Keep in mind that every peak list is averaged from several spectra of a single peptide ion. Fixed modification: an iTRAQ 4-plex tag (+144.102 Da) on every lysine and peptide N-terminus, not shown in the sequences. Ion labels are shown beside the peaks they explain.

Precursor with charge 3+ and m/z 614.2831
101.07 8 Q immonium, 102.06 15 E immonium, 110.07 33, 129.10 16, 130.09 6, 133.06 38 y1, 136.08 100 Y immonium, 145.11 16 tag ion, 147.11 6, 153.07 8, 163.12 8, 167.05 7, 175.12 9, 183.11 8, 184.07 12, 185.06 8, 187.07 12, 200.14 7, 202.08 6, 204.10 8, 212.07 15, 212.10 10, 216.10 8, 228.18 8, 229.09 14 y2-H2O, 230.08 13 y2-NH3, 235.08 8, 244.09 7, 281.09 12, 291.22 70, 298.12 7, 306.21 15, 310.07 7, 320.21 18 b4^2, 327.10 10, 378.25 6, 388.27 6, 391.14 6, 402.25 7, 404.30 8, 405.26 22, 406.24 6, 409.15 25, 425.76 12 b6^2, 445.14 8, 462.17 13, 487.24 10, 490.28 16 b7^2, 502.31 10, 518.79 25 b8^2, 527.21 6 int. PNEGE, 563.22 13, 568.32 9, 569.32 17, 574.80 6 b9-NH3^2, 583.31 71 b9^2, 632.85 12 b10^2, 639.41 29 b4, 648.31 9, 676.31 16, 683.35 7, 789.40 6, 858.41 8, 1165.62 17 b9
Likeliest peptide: RLPQPNEGEVY[+79.9663]SNN, weak / RLPQPNEGEVYS[+79.9663]NN, weak

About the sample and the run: The sample under study is from Plasmodium falciparum. The fragmentation method was HCD.